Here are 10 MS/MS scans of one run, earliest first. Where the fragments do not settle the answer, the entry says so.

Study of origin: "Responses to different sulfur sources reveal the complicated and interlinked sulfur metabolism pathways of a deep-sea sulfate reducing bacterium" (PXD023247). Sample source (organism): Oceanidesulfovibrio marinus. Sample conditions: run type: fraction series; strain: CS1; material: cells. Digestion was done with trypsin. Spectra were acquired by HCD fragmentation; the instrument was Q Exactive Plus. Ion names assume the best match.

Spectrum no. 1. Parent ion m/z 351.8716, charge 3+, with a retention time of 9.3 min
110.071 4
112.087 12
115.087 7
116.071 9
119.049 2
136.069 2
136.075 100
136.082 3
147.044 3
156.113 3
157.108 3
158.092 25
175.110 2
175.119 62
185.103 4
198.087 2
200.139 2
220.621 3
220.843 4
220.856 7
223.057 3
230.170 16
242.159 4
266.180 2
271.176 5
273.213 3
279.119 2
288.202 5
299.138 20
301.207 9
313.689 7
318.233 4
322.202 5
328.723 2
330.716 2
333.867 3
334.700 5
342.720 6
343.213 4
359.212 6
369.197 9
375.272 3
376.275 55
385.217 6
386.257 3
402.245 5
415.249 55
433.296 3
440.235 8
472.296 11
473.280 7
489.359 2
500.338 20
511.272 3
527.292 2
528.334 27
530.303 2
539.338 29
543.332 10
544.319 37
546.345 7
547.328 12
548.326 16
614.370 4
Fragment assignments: [(175.119, "y_1 +R"), (369.197, "y_3 +GH"), (185.103, "y_3²⁺"), (440.235, "y_4 +A"), (220.621, "y_4²⁺"), (511.272, "y_5 +A"), (359.212, "b_1 +(+229.16)-E"), (472.296, "b_2 +I"), (543.332, "b_3 +A"), (614.370, "b_4 +A"), (157.108, "y_1-H2O"), (158.092, "y_1-NH3"), (110.071, "immonium H"), (112.087, "immonium R-NH3"), (230.170, "cleaved tag")]
Call: (+229.16)-EIAAAGHR [about even]; alternatively (+229.16)-ELAAAGHR [less likely]
Leucine and isoleucine cannot be told apart here.
Observed mass: 1052.593 Da

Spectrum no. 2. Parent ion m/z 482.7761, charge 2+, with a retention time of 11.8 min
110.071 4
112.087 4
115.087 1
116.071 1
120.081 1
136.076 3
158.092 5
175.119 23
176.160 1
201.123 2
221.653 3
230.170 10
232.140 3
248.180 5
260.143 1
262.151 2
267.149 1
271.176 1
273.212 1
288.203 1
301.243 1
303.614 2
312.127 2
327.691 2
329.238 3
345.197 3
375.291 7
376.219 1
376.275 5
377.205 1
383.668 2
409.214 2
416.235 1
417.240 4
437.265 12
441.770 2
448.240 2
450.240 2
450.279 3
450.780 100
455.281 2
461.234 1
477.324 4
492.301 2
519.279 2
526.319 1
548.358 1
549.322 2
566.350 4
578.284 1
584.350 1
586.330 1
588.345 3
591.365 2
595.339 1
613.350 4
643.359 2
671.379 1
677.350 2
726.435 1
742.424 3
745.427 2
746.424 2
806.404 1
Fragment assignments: [(175.119, "y_1 +R"), (288.203, "y_2 +L"), (588.345, "y_6"), (377.205, "b_1 +(+229.16)-M(+15.99)"), (448.240, "b_2 +A"), (519.279, "b_3 +A"), (677.350, "b_5 +AS"), (158.092, "y_1-NH3"), (271.176, "y_2-NH3"), (455.281, "b_3-CH4SO"), (526.319, "b_4-CH4SO"), (613.350, "b_5-CH4SO"), (726.435, "b_6-CH4SO"), (450.780, "parent-CH4SO²⁺"), (112.087, "immonium R-NH3"), (230.170, "cleaved tag")]
Call: (+229.16)-M(+15.99)AAASLR [highly likely]
Precursor error: +0.2 ppm
Backbone bonds with an ion: 5 of 6
Observed mass: 963.538 Da

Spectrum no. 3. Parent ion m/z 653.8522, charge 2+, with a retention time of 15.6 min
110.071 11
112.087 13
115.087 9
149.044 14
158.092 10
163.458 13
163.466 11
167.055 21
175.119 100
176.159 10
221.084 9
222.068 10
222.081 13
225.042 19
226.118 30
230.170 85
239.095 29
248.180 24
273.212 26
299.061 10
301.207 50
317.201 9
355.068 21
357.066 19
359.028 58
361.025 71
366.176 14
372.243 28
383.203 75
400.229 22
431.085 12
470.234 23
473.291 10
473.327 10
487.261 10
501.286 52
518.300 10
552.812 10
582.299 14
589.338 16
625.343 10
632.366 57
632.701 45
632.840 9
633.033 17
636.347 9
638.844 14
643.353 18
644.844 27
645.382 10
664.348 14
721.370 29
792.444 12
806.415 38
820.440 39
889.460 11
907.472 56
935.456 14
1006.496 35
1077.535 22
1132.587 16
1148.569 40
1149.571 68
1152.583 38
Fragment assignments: [(175.119, "y_1 +R"), (400.229, "y_3 +PQ"), (487.261, "y_4 +S"), (643.353, "y_6 +GV"), (806.415, "y_7 +Y"), (935.456, "y_8 +E"), (1006.496, "y_9 +A"), (301.207, "b_1 +(+229.16)-A"), (372.243, "b_2 +A"), (501.286, "b_3 +E"), (664.348, "b_4 +Y"), (721.370, "b_5 +G"), (820.440, "b_6 +V"), (907.472, "b_7 +S"), (1132.587, "b_9 +PQ"), (158.092, "y_1-NH3"), (383.203, "y_3-NH3"), (470.234, "y_4-NH3"), (625.343, "y_6-H2O"), (889.460, "b_7-H2O"), (273.212, "a_1"), (473.291, "a_3"), (792.444, "a_6"), (644.844, "parent-H2O²⁺"), (226.118, "internal PQ"), (112.087, "immonium R-NH3"), (230.170, "cleaved tag")]
Call: (+229.16)-AAEYGVSPQR [almost certain]
Precursor error: +1.4 ppm
Backbone bonds with an ion: 8 of 9
Observed mass: 1305.690 Da

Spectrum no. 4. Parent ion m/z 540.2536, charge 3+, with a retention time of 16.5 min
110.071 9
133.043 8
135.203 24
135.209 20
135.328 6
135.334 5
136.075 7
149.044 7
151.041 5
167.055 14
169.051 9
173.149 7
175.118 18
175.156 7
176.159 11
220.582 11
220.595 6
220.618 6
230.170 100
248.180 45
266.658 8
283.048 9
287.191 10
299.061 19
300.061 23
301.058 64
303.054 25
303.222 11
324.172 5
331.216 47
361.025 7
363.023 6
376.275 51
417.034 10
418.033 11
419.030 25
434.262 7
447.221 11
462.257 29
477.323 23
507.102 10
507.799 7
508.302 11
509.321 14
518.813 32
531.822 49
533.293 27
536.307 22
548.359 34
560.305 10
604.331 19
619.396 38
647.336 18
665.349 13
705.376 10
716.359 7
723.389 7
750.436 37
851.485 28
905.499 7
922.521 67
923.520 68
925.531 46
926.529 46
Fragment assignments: [(376.275, "y_1 +K(+229.16)"), (536.307, "y_2 +C(+57.02)"), (665.349, "y_3 +E"), (287.191, "b_1 +(+229.16)-G"), (447.221, "b_2 +C(+57.02)"), (560.305, "b_3 +I"), (647.336, "b_4 +S"), (324.172, "y_3-H2O²⁺"), (133.043, "immonium C(cam)"), (230.170, "cleaved tag")]
Call: (+229.16)-GC(+57.02)ISC(+57.02)M(+15.99)EC(+57.02)K(+229.16) [highly likely]
Precursor error: +0.1 ppm
Backbone bonds with an ion: 7 of 8
Observed mass: 1617.739 Da

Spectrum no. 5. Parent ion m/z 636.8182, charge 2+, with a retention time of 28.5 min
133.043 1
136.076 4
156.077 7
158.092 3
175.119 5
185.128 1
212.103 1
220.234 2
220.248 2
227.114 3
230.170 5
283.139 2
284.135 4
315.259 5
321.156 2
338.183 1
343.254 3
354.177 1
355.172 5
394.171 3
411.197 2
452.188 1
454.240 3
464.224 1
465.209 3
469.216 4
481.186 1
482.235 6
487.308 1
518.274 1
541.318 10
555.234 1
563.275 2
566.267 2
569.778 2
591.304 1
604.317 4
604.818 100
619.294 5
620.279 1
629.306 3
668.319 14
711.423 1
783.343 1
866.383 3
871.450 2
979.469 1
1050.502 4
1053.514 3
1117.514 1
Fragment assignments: [(175.119, "y_1 +R"), (338.183, "y_2 +Y"), (555.234, "y_4 +GC(+57.02)"), (668.319, "y_5 +I"), (783.343, "y_6 +D"), (343.254, "b_1 +(+229.16)-L"), (158.092, "y_1-NH3"), (321.156, "y_2-NH3"), (481.186, "y_3-NH3"), (866.383, "y_7-CH4SO"), (541.318, "b_3-CH4SO"), (711.423, "b_5-CH4SO"), (871.450, "b_6-CH4SO"), (315.259, "a_1"), (604.818, "parent-CH4SO²⁺"), (133.043, "immonium C(cam)"), (136.076, "immonium Y"), (230.170, "cleaved tag")]
Call: (+229.16)-LM(+15.99)DIGC(+57.02)YR [almost certain]
Precursor error: +1.0 ppm
Backbone bonds with an ion: 6 of 7
Taxon: Oceanidesulfovibrio marinus
Observed mass: 1271.622 Da

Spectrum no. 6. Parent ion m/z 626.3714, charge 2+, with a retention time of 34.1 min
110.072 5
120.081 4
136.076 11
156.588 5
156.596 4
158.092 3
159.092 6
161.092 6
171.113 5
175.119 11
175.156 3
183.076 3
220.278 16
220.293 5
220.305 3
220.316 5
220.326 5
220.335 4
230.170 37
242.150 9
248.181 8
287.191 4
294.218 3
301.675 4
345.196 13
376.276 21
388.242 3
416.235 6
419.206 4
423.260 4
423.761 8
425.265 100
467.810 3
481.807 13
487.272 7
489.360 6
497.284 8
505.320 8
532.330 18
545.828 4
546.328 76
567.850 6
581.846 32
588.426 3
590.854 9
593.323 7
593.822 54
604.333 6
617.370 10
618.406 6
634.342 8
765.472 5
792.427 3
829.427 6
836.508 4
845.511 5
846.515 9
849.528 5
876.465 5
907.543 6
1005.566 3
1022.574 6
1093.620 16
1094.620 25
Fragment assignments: [(376.276, "y_1 +K(+229.16)"), (505.320, "y_2 +E"), (618.406, "y_3 +L"), (765.472, "y_4 +F"), (836.508, "y_5 +A"), (907.543, "y_6 +A"), (345.196, "b_1 +(+229.16)-D"), (416.235, "b_2 +A"), (487.272, "b_3 +A"), (634.342, "b_4 +F"), (876.465, "b_6 +LE"), (388.242, "a_2"), (617.370, "parent-H2O²⁺"), (120.081, "immonium F"), (230.170, "cleaved tag")]
Call: (+229.16)-DAAFLEK(+229.16) [highly likely]
Precursor error: +0.5 ppm
Backbone bonds with an ion: 6 of 6
Taxon: Oceanidesulfovibrio marinus
Observed mass: 1250.728 Da

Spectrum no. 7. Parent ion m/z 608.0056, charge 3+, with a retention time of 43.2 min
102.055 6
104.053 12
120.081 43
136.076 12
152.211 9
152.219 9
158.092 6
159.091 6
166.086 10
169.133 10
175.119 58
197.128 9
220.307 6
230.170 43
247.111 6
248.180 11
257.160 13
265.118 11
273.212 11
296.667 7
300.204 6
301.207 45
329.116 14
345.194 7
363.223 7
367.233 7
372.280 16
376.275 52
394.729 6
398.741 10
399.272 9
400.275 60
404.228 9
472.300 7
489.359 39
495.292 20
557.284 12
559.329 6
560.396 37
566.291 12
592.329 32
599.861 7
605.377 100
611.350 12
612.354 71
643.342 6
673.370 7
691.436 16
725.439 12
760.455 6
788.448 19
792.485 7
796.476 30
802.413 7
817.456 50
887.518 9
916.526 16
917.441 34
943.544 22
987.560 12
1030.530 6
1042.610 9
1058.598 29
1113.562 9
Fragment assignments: [(376.275, "y_1 +K(+229.16)"), (489.359, "y_2 +L"), (560.396, "y_3 +A"), (691.436, "y_4 +M"), (792.485, "y_5 +T"), (472.300, "b_2 +(+229.16)-EI"), (559.329, "b_3 +S"), (673.370, "b_4 +N"), (802.413, "b_5 +E"), (917.441, "b_6 +D"), (1030.530, "b_7 +L"), (1113.562, "b_8-H2O"), (102.055, "immonium E"), (104.053, "immonium M"), (230.170, "cleaved tag")]
Call: (+229.16)-EISNEDLTMALK(+229.16) [almost certain]
Precursor error: -0.5 ppm
Backbone bonds with an ion: 10 of 11
Taxon: Oceanidesulfovibrio marinus
Observed mass: 1820.995 Da
Likely co-fragmented peptide: (+229.16)-AVPDLAFVR/2 at m/z 608.87, with y_1 175.119, b_2 400.275, y_5 605.377, b_4 612.354, b_5 725.439, b_6 796.476, y_7 817.456, y_8 916.526, b_7 943.544, b_8 1042.610

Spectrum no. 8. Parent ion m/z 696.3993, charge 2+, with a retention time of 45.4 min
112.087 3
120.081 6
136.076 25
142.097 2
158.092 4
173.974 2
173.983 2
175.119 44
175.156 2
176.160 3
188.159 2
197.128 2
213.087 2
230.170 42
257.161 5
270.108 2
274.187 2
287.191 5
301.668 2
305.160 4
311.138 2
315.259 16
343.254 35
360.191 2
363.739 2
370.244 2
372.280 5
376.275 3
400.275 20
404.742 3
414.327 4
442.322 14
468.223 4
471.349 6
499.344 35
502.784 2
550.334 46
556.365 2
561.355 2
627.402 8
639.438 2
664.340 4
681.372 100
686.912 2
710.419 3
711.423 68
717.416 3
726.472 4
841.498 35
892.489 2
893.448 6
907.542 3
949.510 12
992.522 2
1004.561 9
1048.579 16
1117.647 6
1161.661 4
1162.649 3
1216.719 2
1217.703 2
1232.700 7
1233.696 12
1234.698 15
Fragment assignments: [(175.119, "y_1 +R"), (681.372, "y_5"), (893.448, "y_7 +PD"), (992.522, "y_8 +V"), (287.191, "b_1 +(+229.16)-G"), (400.275, "b_2 +L"), (499.344, "b_3 +V"), (711.423, "b_5 +PD"), (907.542, "b_7 +PV"), (158.092, "y_1-NH3"), (305.160, "y_2-NH3"), (468.223, "y_3-NH3"), (664.340, "y_5-NH3"), (372.280, "a_2"), (471.349, "a_3"), (197.128, "internal VP"), (213.087, "internal PD"), (311.138, "internal YF"), (360.191, "internal PVY"), (112.087, "immonium R-NH3"), (120.081, "immonium F"), (136.076, "immonium Y"), (230.170, "cleaved tag")]
Call: (+229.16)-GLVPDPVYFR [almost certain]
Precursor error: +2.1 ppm
Backbone bonds with an ion: 6 of 9
Observed mass: 1390.784 Da
Likely co-fragmented peptide: (+229.16)-LVGGAVDYLVR/2 at m/z 695.92, with y_2 274.187, b_2 442.322, y_4 550.334, b_4 556.365, b_5 627.402, b_6 726.472, b_7 841.498, y_8 892.489, y_9 949.510, b_8 1004.561, y_10 1048.579, b_9 1117.647, b_10 1216.719

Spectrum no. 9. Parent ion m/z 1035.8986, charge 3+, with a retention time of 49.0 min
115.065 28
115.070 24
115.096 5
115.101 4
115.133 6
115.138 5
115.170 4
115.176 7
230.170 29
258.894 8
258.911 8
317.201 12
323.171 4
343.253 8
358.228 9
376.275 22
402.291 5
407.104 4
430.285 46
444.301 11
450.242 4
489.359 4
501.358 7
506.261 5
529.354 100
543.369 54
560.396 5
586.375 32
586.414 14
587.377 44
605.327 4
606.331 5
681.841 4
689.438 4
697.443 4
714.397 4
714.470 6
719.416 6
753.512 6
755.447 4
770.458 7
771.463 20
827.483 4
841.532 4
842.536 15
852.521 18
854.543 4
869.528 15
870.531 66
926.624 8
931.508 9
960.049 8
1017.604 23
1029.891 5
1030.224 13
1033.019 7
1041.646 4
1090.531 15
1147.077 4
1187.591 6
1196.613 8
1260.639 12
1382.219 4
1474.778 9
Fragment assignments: [(376.275, "y_1 +K(+229.16)"), (489.359, "y_2 +I"), (586.414, "y_3 +P"), (714.470, "y_4 +Q"), (926.624, "y_6 +LV"), (1041.646, "y_7 +D"), (960.049, "y_12²⁺"), (1382.219, "y_19²⁺"), (343.253, "b_1 +(+229.16)-I"), (714.397, "b_4 +NEQ"), (827.483, "b_5 +L"), (1187.591, "b_8 +MND"), (1033.019, "b_13²⁺"), (1090.531, "b_14²⁺ +D"), (1147.077, "b_15²⁺ +L"), (1196.613, "b_16²⁺ +V"), (1260.639, "b_17²⁺ +Q"), (697.443, "y_4-NH3"), (1029.891, "parent-H2O³⁺"), (1030.224, "parent-NH3³⁺"), (230.170, "cleaved tag")]
Call: (+229.16)-INEQLMNDEEFK(+229.16)DDLVQPIK(+229.16) [almost certain]
Precursor error: +2.2 ppm
Backbone bonds with an ion: 11 of 19
Observed mass: 3104.674 Da

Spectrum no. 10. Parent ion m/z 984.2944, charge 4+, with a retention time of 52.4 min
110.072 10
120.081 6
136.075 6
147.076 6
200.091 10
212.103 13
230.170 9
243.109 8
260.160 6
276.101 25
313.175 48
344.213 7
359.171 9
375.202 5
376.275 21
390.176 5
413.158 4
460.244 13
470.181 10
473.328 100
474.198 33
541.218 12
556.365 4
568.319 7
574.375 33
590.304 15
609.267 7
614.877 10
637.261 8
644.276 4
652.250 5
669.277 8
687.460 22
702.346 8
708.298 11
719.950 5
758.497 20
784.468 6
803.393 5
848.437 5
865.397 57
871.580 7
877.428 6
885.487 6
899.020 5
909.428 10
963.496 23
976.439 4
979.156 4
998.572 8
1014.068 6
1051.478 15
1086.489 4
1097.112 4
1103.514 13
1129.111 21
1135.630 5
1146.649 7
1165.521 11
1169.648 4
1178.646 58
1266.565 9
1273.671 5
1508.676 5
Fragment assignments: [(376.275, "y_1 +K(+229.16)"), (473.328, "y_2 +P"), (574.375, "y_3 +T"), (687.460, "y_4 +L"), (758.497, "y_5 +A"), (871.580, "y_6 +I"), (344.213, "b_1 +(+229.16)-N"), (614.877, "b_7²⁺"), (719.950, "b_9²⁺ +PI"), (784.468, "b_10²⁺ +E"), (899.020, "b_12²⁺ +TQ"), (1014.068, "b_14²⁺ +TE"), (1129.111, "b_16²⁺ +TE"), (1178.646, "b_17²⁺ +V"), (556.365, "y_3-H2O"), (1169.648, "b_17-H2O²⁺"), (212.103, "internal PN"), (359.171, "internal PNF"), (474.198, "internal PNFD"), (637.261, "internal PNFDY"), (708.298, "internal PNFDYA"), (120.081, "immonium F"), (136.075, "immonium Y"), (230.170, "cleaved tag")]
Call: (+229.16)-NPALVM(+15.99)K(+229.16)PIETQTETEVPNFDYAIALTPK(+229.16) [almost certain]
Precursor error: +1.7 ppm
Backbone bonds with an ion: 14 of 28
Taxon: Oceanidesulfovibrio marinus
Observed mass: 3933.148 Da